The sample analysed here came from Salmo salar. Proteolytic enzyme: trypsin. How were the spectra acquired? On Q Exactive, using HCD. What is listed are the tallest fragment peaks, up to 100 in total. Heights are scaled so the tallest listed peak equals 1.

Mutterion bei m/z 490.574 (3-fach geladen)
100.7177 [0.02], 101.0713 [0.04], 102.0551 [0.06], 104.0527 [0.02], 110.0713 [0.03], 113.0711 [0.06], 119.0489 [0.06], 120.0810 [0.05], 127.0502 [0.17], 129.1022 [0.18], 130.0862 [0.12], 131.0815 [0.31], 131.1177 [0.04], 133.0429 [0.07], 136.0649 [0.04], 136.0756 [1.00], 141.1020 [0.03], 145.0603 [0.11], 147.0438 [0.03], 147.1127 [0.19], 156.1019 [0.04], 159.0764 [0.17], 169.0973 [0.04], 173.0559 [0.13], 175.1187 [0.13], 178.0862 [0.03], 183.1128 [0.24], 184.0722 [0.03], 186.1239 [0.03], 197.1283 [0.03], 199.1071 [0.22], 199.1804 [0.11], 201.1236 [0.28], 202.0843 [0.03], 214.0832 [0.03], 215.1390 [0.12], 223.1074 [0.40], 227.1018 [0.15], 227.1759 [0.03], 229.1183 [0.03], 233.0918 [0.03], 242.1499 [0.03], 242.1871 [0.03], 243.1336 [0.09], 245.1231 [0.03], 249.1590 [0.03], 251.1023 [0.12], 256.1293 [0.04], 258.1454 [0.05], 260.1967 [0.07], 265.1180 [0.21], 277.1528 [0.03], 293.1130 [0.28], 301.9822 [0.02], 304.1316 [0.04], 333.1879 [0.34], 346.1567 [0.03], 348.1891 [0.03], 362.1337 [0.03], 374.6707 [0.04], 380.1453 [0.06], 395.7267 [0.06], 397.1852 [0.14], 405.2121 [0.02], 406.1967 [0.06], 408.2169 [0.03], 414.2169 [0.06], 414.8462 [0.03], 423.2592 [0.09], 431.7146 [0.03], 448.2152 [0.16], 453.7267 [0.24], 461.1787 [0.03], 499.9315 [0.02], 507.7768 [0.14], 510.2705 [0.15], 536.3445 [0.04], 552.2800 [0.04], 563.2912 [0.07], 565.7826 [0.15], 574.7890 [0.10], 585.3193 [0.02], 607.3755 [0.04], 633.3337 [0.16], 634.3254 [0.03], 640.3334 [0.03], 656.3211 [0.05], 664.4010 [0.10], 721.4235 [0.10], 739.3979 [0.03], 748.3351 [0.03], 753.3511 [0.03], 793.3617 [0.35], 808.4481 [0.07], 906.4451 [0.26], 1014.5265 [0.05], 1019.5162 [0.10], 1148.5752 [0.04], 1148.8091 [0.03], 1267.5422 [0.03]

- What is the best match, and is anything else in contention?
  ASYELLC[+57.0215]K[+57.0215]DGTR - 90%

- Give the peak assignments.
  102.06: imm(E), 131.08: a2, 133.04: imm(C(cam)), 136.08: imm(Y), 145.06: internal-DG-CO, 159.08: b2, 173.06: internal-DG, 175.12: y1, 199.18: internal-LL-CO, 215.14: internal-EL-CO, 223.11: internal-SY-CO, 227.18: internal-LL, 233.09: internal-SY-H2O, 243.13: internal-EL, 251.10: internal-SY, 265.12: internal-YE-CO, 293.11: internal-YE, 304.13: b3-H2O, 333.19: y3, 346.16: internal-C[+57.0215]K[+57.0215], 362.13: internal-SYE-H2O, 380.15: internal-SYE, 397.19: y6(2+), 406.20: internal-YEL, 448.22: y4, 453.73: y7(2+), 461.18: internal-C[+57.0215]K[+57.0215]D, 510.27: y8(2+), 565.78: y9-H2O(2+), 574.79: y9(2+), 633.33: y5, 656.32: y10(2+), 793.36: y6, 906.45: y7, 1148.58: y9

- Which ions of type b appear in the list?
  b2.

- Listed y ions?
  y1, y3, y4, y5, y6, y7, y8, y9 and y10.

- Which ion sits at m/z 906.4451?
  m/z 906.4451 is y7: the last 7 residues (LCKDGTR), charge 1+.